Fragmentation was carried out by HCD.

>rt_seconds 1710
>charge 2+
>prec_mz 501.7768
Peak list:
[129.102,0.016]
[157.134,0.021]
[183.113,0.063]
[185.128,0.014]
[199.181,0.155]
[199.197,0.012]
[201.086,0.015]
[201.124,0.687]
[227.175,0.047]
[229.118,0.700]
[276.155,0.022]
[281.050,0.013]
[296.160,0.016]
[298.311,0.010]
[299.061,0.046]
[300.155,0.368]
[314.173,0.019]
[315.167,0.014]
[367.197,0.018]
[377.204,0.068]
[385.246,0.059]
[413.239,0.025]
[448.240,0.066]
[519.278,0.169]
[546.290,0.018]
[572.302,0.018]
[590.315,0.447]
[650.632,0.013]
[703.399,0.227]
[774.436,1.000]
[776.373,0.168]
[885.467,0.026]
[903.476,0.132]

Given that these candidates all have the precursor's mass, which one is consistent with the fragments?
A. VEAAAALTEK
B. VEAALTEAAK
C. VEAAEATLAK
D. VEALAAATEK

The answer is D. For the b and y ions, the match counts are 7 for A, 6 for B, 5 for C and 11 for D.

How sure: high, 99%
Ions assigned: 129.102 [y_1-H2O], 157.134 [internal AL-CO], 185.128 [internal AL], 201.086 [internal EA], 201.124 [a_2], 229.118 [b_2], 276.155 [y_2], 296.160 [internal EAL-H2O], 300.155 [b_3], 314.173 [internal EAL], 315.167 [internal AAAT], 377.204 [y_3], 385.246 [a_4], 413.239 [b_4], 448.240 [y_4], 519.278 [y_5], 572.302 [y_6-H2O], 590.315 [y_6], 703.399 [y_7], 774.436 [y_8], 885.467 [y_9-H2O], 903.476 [y_9]